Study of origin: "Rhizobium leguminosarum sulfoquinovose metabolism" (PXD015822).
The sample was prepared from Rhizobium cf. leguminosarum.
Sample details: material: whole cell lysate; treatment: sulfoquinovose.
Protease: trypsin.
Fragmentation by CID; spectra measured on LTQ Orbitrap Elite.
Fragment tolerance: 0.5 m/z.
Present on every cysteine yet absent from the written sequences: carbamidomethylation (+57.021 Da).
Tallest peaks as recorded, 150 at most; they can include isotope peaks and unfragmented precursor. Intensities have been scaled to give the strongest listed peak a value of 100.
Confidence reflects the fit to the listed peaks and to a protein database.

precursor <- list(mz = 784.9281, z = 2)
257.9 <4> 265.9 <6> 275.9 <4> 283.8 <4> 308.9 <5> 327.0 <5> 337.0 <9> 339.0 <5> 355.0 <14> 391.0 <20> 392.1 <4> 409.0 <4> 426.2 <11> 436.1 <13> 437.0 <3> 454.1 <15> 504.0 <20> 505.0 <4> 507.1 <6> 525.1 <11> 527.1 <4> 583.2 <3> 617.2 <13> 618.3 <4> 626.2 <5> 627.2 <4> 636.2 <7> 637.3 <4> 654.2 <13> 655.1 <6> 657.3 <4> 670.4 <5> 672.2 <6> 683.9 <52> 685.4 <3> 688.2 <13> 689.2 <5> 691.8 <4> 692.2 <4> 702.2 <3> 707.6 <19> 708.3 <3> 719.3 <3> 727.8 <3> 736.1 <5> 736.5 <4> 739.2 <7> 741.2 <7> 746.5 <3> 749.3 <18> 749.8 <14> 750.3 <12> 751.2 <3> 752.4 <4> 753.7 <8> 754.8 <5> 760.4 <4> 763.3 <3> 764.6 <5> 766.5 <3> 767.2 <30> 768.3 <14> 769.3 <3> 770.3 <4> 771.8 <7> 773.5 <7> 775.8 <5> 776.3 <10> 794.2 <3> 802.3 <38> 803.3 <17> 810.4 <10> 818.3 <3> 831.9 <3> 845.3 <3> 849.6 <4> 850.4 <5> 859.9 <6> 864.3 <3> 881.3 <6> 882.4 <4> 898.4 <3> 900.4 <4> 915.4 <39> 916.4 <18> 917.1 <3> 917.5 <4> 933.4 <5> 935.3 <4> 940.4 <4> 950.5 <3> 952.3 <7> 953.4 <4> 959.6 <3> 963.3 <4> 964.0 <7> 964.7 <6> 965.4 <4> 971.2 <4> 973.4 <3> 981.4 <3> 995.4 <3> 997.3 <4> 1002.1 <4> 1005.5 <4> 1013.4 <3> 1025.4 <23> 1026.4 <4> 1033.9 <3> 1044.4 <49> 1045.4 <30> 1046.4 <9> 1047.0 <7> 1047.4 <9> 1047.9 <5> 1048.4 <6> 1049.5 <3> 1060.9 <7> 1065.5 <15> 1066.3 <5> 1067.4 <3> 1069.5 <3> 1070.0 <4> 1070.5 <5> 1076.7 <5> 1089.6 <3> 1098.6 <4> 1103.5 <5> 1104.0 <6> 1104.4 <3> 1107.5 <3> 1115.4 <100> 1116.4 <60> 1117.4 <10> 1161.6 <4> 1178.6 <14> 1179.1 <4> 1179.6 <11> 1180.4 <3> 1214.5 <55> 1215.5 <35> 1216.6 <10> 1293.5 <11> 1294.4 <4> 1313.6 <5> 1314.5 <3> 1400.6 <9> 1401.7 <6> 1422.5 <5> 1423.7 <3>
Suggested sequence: APSVVAEINALLDEK
P(correct): 0.99
Modifications: none
Elemental formula: C69H117N17O24
Calculated monoisotopic mass: 1567.8457 Da
Explained intensity: 59%
Cleavages seen: 14 of 14
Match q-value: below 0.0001
Measured neutral mass: 1567.842 Da
Stretches of unproven order: none
Identified fragments: y2 275.9 | y3 391.0 | y4 504.0 | y5 617.2 | y6 688.2 | y7 802.3 | y8 915.4 | y9 1044.4 | y10 1115.4 | y11 1214.5 | y12 1313.6 | y13 1400.6 | y14^2 749.8 | b4 355.0 | b5 454.1 | b6 525.1 | b7 654.2 | b8 767.2 | b9 881.3 | b10 952.3 | b11 1065.5 | b12 1178.6 | b13 1293.5 | b14 1422.5 | b4-H2O 337.0 | b5-H2O 436.1 | b6-H2O 507.1 | b7-H2O 636.2 | b9-NH3 864.3 | b11-H2O 1047.4 | a4 327.0 | a5 426.2 | y3+i 392.1 | b5-H2O+i 437.0 | y4+i 505.0 | y5+i 618.3 | b7+i 655.1 | y6+i 689.2 | b8+i 768.3 | y7+i 803.3 | b9+i 882.4 | y8+i 916.4 | b10+i 953.4 | y9+i 1045.4 | b11+i 1066.3 | y10+i 1116.4 | y11+i 1215.5 | b13+i 1294.4 | y12+i 1314.5 | y13+i 1401.7 | b14+i 1423.7